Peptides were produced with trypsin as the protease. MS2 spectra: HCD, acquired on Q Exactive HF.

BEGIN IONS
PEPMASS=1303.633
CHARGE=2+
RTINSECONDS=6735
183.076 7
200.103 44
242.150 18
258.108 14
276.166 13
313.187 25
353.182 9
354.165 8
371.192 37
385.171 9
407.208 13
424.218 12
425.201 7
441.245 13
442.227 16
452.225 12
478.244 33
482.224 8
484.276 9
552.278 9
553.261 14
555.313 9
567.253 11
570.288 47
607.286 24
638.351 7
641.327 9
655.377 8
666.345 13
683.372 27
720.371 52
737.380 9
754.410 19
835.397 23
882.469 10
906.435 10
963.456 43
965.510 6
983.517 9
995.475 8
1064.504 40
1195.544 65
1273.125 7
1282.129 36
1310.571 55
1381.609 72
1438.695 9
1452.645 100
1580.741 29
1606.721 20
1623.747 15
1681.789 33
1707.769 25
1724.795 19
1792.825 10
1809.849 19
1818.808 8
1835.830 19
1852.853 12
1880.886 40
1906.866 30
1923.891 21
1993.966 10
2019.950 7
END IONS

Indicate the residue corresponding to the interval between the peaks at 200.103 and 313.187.
The distance between the peaks is 113.084, which fits the residue mass of leucine or isoleucine (L/I), 113.084.

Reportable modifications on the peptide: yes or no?
Yes, modified as follows: carbamylation on K10.

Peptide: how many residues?
A total of 24 residues.

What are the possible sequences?
AQLQEIAQTK[Carbamyl]AADMTGADIEAMTR
Est. probability: 90%

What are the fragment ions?
b2-NH3 at 183.08, b2 at 200.10, QL internal at 242.15, QE internal at 258.11, y2 at 276.17, b3 at 313.19, LQE-H2O internal at 353.18, LQE internal at 371.19, y3 at 407.21, b4-NH3 at 424.22, b4 at 441.25, QEIA internal at 442.23, y4 at 478.24, LQEI internal at 484.28, b5-H2O at 552.28, b5-NH3 at 553.26, b5 at 570.29, y5 at 607.29, a6 at 655.38, b6-NH3 at 666.35, b6 at 683.37, y6 at 720.37, b7-NH3 at 737.38, b7 at 754.41, y7 at 835.40, b8 at 882.47, y8 at 906.44, y9 at 963.46, b9-H2O at 965.51, b9 at 983.52, y10 at 1064.50, y11 at 1195.54, y12 at 1310.57, y13 at 1381.61, y14 at 1452.65, y15-NH3 at 1606.72, y15 at 1623.75, y16-NH3 at 1707.77, y16 at 1724.80, y17-NH3 at 1835.83, y17 at 1852.85, y18-NH3 at 1906.87, y18 at 1923.89, y19-NH3 at 2019.95

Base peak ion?
For m/z 1452.645, the assignment is y14: the last 14 residues (AADMTGADIEAMTR), charge 1+.